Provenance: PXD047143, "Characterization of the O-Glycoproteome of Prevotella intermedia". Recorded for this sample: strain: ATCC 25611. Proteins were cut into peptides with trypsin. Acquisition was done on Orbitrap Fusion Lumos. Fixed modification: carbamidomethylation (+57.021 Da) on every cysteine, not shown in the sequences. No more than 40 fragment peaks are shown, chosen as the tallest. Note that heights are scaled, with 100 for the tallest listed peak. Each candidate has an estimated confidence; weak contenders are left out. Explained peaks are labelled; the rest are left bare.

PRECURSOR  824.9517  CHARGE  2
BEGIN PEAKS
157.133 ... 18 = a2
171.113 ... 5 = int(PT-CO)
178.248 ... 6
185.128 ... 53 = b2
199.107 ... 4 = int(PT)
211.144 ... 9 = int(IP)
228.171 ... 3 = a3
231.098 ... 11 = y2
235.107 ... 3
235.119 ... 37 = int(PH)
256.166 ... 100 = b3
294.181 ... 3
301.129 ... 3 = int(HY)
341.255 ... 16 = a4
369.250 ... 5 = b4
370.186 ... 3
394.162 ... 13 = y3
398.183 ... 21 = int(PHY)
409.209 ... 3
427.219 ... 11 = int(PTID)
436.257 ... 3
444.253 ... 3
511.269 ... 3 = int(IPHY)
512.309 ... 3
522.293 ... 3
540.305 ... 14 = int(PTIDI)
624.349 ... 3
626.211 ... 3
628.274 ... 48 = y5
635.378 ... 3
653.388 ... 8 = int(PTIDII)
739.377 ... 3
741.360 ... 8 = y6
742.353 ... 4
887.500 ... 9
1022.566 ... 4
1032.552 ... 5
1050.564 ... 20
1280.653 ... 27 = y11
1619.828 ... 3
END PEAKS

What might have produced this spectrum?
IAAIPTIDIIPHYPD - very strong, 99%

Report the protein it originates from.
Glutamine cyclotransferase (CTM58_07785, A0A2M8TWZ6), residues 287 to 301; number of other genes with the same peptide: 12.

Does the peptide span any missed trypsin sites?
Missed cleavages: none.

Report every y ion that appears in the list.
y2, y3, y5, y6 and y11.

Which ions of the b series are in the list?
b2, b3 and b4.